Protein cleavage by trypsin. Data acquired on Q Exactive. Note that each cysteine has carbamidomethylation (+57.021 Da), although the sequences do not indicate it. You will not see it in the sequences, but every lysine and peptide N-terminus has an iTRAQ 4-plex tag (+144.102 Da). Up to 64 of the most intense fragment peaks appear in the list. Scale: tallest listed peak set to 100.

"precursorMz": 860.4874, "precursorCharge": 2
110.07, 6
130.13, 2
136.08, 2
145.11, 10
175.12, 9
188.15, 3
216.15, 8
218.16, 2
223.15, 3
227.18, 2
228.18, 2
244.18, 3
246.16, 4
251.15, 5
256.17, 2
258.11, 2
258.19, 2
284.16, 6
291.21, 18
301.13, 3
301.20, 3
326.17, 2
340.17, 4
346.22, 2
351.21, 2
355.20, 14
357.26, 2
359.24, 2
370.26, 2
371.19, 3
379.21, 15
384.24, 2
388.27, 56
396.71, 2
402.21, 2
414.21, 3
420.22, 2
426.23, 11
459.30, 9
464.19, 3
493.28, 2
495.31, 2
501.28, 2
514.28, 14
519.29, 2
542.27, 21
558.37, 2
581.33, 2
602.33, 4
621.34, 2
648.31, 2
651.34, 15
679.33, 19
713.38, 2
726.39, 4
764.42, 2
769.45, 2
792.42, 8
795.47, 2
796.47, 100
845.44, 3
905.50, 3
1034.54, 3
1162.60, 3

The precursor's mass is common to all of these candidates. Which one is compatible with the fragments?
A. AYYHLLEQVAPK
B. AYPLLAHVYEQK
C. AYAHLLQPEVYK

Chosen: A (AYYHLLEQVAPK). The b and y ions that match come to 12 for A, 3 for B and 3 for C.

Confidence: very strong
Fragment matches: 110.07 = imm. H; 136.08 = imm. Y; 145.11 = intact tag; 188.15 = a1; 216.15 = b1; 223.15 = int(HL-CO); 227.18 = int(LL); 251.15 = int(HL); 258.11 = int(EQ); 291.21 = y1; 301.13 = int(YH); 351.21 = a2; 370.26 = y2-H2O; 371.19 = int(LEQ); 379.21 = b2; 388.27 = y2; 414.21 = int(YHL); 459.30 = y3; 464.19 = int(YYH); 493.28 = int(HLLE); 514.28 = a3; 542.27 = b3; 558.37 = y4; 651.34 = a4; 679.33 = b4; 764.42 = a5; 792.42 = b5; 905.50 = b6; 1034.54 = b7; 1162.60 = b8